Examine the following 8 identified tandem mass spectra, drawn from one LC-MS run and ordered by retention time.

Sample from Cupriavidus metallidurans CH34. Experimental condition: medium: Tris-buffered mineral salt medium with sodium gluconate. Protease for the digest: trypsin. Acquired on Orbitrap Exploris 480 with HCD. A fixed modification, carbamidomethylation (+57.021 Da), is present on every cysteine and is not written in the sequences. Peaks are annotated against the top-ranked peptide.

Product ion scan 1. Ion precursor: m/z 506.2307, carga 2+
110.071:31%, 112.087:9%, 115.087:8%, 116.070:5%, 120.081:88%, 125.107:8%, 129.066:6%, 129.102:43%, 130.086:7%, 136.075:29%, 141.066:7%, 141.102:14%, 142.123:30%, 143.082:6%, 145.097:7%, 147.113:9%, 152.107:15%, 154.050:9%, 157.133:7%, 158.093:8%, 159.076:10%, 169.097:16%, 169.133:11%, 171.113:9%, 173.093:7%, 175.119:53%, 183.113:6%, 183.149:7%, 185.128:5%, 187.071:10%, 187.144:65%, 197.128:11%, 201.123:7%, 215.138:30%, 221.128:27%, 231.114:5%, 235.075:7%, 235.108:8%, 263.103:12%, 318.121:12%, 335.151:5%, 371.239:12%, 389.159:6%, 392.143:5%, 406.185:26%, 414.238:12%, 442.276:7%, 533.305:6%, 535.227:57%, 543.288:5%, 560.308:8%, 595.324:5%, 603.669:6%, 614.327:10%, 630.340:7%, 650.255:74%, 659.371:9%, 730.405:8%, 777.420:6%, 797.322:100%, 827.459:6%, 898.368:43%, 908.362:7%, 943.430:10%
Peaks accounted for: {"y1": 175.119, "y2": 335.151, "y3": 406.185, "y4": 535.227, "y5": 650.255, "y6": 797.322, "y7": 898.368, "b2": 215.138, "y1-17": 158.093, "y2-17": 318.121, "y3-17": 389.159, "b2-18": 197.128, "a2": 187.144, "internal FD-28": 235.108, "internal FD": 263.103, "internal FDE": 392.143, "immonium R-17": 112.087, "immonium F": 120.081}
Suggested sequence: LTFDEACR
How sure: 0.99
Explained intensity: 56%
Cleavages seen: 7 of 7

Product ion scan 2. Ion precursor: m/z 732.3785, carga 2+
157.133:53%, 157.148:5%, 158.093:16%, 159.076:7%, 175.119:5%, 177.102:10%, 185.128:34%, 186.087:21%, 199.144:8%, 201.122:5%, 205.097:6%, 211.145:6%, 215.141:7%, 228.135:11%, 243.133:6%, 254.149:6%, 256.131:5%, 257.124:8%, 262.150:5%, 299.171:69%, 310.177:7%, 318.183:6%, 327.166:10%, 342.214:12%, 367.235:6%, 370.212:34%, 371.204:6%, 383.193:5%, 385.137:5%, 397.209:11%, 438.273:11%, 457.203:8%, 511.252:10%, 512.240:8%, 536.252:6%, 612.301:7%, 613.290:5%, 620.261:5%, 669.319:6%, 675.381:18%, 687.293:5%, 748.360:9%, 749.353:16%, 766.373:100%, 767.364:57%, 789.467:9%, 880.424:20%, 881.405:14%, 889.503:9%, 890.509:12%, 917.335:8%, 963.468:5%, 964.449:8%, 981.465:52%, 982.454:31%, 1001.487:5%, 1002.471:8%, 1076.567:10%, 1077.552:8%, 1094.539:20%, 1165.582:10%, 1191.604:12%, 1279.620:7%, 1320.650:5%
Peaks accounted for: {"y2": 310.177, "y3": 397.209, "y4": 511.252, "y5": 612.301, "y6": 669.319, "y7": 766.373, "y8": 880.424, "y9": 981.465, "y10": 1094.539, "y11": 1165.582, "y12": 1279.620, "b2": 185.128, "b3": 299.171, "b4": 370.212, "y7-18": 748.360, "y7-17": 749.353, "y9-17": 964.449, "a2": 157.133, "a4": 342.214, "internal NA-28": 158.093, "internal GT": 159.076, "internal NA": 186.087, "internal IT": 215.141, "internal LN": 228.135, "internal PGT": 256.131, "internal PGTNS": 457.203}
Suggested sequence: ALNAITNPGTNSYK
How sure: 0.99
Explained intensity: 61%
Cleavages seen: 11 of 13

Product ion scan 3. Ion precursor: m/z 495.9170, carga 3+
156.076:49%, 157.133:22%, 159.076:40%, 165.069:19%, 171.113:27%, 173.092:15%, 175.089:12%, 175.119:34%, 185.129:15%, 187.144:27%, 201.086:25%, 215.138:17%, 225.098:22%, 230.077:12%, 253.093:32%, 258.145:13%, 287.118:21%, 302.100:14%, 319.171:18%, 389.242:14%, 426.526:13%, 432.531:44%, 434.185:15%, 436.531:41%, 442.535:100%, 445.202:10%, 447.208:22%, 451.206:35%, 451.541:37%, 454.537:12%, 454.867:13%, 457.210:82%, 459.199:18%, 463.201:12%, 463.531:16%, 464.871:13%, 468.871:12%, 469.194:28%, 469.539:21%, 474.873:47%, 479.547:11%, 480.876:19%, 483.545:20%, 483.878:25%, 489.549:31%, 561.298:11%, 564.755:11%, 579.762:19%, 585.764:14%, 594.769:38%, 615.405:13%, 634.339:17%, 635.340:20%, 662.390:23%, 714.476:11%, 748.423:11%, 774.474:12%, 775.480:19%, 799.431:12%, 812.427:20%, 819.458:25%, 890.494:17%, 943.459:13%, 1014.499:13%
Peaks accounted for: {"y8": 812.427, "y9": 943.459, "y10": 1014.499, "b2": 159.076}
Suggested sequence: SAAEIAMTELHAGGK
How sure: 0.90
Explained intensity: 6%
Cleavages seen: 4 of 14

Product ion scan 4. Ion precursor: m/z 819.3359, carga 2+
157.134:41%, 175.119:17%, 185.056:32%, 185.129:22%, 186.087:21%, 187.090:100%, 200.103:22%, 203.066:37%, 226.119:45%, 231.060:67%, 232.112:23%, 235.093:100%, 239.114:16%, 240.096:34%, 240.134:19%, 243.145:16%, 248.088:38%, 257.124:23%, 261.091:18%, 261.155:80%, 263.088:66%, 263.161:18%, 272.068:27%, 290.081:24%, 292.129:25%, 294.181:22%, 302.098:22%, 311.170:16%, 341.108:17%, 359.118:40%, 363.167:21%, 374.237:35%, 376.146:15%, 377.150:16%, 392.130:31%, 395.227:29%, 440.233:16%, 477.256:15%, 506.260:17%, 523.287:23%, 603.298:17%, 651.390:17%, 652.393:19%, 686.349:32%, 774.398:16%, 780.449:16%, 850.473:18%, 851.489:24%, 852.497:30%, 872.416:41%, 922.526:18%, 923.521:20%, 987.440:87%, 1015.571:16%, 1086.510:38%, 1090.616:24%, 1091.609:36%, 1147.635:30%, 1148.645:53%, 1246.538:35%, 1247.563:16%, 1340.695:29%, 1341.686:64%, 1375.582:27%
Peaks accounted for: {"y2": 294.181, "y3": 395.227, "y4": 523.287, "y5": 686.349, "y7": 872.416, "y8": 987.440, "y9": 1086.510, "y10": 1246.538, "y11": 1375.582, "b2": 263.088, "b3": 392.130, "y4-17": 506.260, "a2": 235.093, "internal DGE": 302.098}
Suggested sequence: MMECVDGEYQTFK
How sure: 0.99
Explained intensity: 29%
Cleavages seen: 9 of 12

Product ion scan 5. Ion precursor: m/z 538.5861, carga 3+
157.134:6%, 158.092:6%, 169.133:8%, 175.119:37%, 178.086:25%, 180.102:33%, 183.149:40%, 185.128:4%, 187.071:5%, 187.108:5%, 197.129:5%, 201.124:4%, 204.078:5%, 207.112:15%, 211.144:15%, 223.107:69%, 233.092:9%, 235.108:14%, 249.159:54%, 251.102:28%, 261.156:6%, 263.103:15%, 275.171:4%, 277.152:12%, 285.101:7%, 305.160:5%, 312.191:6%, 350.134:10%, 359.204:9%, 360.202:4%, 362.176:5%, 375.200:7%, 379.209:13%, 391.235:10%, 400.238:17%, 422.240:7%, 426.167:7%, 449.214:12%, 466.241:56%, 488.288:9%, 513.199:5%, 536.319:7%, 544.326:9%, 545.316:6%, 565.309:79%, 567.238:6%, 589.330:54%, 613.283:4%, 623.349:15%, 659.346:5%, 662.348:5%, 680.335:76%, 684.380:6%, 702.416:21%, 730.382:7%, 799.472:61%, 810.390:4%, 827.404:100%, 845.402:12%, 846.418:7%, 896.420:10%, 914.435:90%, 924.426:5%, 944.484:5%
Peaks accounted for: {"y3": 275.171, "y4": 422.240, "y5(2+)": 261.156, "y6": 684.380, "b2": 285.101, "b6": 567.238, "y2-17": 201.124}
Suggested sequence: HM[+15.9949]PGGAFTDYVFGAK
How sure: 0.90
Explained intensity: 3%
Cleavages seen: 6 of 14
Likely also present: YSFDVSGFR, 2+, precursor 539.25. Ions: y1 175.119, b2 251.102, y3 379.209, y4 466.241, b4 513.199, y5 565.309, y6 680.335, y7 827.404, y8 914.435

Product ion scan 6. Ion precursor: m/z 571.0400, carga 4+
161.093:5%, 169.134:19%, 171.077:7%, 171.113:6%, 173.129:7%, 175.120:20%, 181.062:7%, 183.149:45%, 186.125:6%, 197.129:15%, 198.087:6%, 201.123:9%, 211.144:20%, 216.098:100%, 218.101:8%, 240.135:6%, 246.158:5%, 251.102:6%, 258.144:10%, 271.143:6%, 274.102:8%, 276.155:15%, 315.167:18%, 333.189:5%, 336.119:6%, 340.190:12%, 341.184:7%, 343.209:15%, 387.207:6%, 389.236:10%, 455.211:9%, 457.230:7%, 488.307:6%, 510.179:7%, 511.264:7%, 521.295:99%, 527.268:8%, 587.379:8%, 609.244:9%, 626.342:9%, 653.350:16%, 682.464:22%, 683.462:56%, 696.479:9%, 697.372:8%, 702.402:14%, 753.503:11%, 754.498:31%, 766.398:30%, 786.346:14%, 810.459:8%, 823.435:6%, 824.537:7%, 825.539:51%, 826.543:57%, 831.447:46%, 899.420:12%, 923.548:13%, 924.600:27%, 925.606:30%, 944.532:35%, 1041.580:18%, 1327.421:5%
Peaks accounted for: {"y1": 175.120, "y2": 246.158, "y3": 333.189, "y5": 527.268, "y6": 626.342, "y7": 697.372, "y8": 810.459, "y9": 923.548, "y14(2+)": 766.398, "y14(3+)": 511.264, "b2": 201.123, "y7-18(2+)": 340.190, "b4-18": 341.184, "a2": 173.129}
Suggested sequence: LSTGDYLPCDHVILAVGHSAR
How sure: 0.90
Explained intensity: 13%
Cleavages seen: 10 of 20
Likely also present: TNVAAPLLLAR, 2+, precursor 569.85. Ions: b2 216.098, b3 315.167, y6 682.464, y7 753.503, y8 824.537

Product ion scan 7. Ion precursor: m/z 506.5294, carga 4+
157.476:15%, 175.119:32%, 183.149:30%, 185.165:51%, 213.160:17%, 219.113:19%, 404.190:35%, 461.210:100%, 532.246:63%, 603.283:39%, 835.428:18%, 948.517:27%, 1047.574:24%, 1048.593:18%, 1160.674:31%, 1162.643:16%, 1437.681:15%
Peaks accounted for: {"y1": 175.119, "y4": 404.190, "y5": 461.210, "y6": 532.246, "y7": 603.283, "b2": 213.160, "b10": 1047.574, "b11": 1160.674, "a2": 185.165, "internal FA": 219.113}
Suggested sequence: IVSLAPHVTELIFAAGGGDR
How sure: 0.90
Explained intensity: 75%
Cleavages seen: 8 of 19

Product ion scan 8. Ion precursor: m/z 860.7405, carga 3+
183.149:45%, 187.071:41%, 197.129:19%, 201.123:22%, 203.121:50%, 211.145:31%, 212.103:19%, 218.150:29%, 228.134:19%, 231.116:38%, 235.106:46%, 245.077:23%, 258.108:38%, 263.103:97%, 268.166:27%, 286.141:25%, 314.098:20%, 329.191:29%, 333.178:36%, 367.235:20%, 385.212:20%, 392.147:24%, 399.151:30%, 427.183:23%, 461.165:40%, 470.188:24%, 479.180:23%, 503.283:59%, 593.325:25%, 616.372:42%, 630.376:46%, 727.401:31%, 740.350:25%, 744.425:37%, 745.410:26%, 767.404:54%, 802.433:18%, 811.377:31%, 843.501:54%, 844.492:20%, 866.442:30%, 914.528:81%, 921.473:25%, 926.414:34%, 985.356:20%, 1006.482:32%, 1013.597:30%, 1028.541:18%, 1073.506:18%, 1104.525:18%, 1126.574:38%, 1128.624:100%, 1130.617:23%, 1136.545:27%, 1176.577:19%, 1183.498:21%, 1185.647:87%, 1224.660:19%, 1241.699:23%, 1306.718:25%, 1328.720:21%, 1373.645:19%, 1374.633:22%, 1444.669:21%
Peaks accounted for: {"y6": 740.350, "y7": 811.377, "y8": 926.414, "y10": 1136.545, "y17(2+)": 1006.482, "b4": 399.151, "b5": 470.188, "b12": 1373.645, "b13": 1444.669}
Suggested sequence: [-17.0265]-QTGEAVQYDRLEAPLDAFADTMR
How sure: 0.90
Explained intensity: 12%
Cleavages seen: 8 of 22